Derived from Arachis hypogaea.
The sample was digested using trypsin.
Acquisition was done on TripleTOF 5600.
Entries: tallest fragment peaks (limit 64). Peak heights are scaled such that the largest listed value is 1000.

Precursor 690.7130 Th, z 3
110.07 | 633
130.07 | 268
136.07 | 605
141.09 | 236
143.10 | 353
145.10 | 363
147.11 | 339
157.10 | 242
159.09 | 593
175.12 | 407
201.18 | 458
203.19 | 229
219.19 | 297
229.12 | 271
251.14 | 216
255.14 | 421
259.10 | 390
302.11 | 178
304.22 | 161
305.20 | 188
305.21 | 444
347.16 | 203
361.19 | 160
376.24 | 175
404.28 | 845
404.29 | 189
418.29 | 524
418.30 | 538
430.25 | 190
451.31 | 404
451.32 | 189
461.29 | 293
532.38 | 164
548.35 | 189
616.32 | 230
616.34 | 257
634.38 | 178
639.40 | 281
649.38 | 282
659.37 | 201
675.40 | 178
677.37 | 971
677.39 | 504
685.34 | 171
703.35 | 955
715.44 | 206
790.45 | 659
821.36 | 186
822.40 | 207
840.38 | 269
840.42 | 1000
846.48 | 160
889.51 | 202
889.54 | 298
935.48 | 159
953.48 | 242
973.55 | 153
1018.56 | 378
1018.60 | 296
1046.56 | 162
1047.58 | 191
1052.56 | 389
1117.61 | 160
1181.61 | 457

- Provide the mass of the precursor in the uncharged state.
  The calculation (m/z − 1.00728) × 3 returns 2069.117 Da.

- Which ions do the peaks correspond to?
  H immonium	110.07
W immonium	159.09
y1	175.12
int(VE)	229.12
y2-17	255.14
cleaved tag	305.21
b1	404.28
y4	430.25
y5	616.32
a4	649.38
b4-18	659.37
b4	677.37
y6-18	685.34
y6	703.35
b5	790.45
y7-18	822.40
y7	840.42
b6	889.54
y8-18	935.48
y8	953.48
b7	1018.56
y9	1052.56
y10	1181.61

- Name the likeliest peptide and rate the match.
  [iTRAQ8plex]-VGSEIVEVIHSWSAPR (99%)